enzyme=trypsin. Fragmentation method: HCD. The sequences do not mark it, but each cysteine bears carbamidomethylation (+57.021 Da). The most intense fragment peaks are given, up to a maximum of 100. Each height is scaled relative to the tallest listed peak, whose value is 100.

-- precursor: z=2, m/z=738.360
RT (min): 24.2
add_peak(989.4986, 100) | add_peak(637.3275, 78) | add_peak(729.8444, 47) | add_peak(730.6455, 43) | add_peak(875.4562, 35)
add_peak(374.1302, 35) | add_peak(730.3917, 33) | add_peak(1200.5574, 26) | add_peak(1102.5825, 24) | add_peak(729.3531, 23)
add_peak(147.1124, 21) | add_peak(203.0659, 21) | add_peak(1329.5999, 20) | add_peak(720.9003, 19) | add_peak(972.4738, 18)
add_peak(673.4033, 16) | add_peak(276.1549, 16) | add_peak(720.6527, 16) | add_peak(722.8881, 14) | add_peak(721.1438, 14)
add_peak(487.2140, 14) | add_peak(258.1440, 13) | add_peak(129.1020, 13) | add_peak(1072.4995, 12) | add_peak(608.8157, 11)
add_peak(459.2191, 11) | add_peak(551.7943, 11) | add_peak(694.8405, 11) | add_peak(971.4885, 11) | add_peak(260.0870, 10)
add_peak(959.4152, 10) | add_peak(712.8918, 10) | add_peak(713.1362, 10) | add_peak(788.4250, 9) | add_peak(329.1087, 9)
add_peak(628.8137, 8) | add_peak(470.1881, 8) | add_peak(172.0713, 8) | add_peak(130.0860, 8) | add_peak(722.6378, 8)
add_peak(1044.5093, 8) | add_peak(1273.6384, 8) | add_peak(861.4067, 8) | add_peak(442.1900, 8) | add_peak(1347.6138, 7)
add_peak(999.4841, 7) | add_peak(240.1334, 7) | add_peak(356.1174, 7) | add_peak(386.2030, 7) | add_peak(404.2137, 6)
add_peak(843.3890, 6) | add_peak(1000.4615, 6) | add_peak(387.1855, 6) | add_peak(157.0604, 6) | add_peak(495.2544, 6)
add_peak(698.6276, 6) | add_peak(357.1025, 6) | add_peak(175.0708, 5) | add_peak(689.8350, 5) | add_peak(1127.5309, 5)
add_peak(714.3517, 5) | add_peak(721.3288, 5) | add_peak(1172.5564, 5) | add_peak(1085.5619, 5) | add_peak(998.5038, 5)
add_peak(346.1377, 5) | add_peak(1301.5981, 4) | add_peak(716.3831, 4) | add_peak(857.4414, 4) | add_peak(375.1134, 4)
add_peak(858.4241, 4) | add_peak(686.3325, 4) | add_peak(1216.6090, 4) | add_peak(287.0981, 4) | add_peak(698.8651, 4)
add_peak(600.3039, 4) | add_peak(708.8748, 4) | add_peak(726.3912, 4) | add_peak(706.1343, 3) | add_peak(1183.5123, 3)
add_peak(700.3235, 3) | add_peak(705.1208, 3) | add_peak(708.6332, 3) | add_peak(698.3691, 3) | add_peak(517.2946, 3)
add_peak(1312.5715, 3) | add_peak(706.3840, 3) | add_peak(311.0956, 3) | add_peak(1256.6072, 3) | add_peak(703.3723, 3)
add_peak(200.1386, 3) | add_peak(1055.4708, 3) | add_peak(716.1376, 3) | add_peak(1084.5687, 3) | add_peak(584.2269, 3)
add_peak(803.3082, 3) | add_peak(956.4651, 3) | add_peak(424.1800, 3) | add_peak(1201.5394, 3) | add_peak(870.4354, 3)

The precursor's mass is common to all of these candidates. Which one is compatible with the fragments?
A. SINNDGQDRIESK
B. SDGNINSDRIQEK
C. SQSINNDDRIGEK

B - SDGNINSDRIQEK. Matching b and y ions: 5 for A, 24 for B and 5 for C.

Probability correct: 0.99
Identified fragments: 989.4986: y8; 637.3275: y11²⁺; 729.8444: precursor-NH3²⁺; 875.4562: y7; 374.1302: b4; 1200.5574: b11; 1102.5825: y9; 729.3531: precursor-H2O²⁺; 147.1124: y1; 203.0659: b2; 1329.5999: b12; 972.4738: y8-NH3; 673.4033: y5; 276.1549: y2; 487.2140: b5; 258.1440: y2-H2O; 129.1020: y1-H2O; 1072.4995: b10; 608.8157: y10²⁺; 459.2191: a5; 551.7943: y9²⁺; 694.8405: y12²⁺; 971.4885: y8-H2O; 260.0870: b3; 959.4152: b9; 788.4250: y6; 628.8137: y11-NH3²⁺; 470.1881: b5-NH3; 172.0713: internal GN; 130.0860: y1-NH3; 1044.5093: a10; 1273.6384: y11; 356.1174: b4-H2O; 386.2030: y3-H2O; 404.2137: y3; 387.1855: y3-NH3; 495.2544: y8²⁺; 357.1025: b4-NH3; 175.0708: a2; 1172.5564: a11; 1085.5619: y9-NH3; 346.1377: a4; 1301.5981: a12; 857.4414: y7-H2O; 858.4241: y7-NH3; 686.3325: y12-NH3²⁺; 287.0981: internal DGN; 600.3039: y10-NH3²⁺; 517.2946: y4; 1312.5715: b12-NH3; 1055.4708: b10-NH3; 1084.5687: y9-H2O; 584.2269: b6-NH3; 803.3082: b8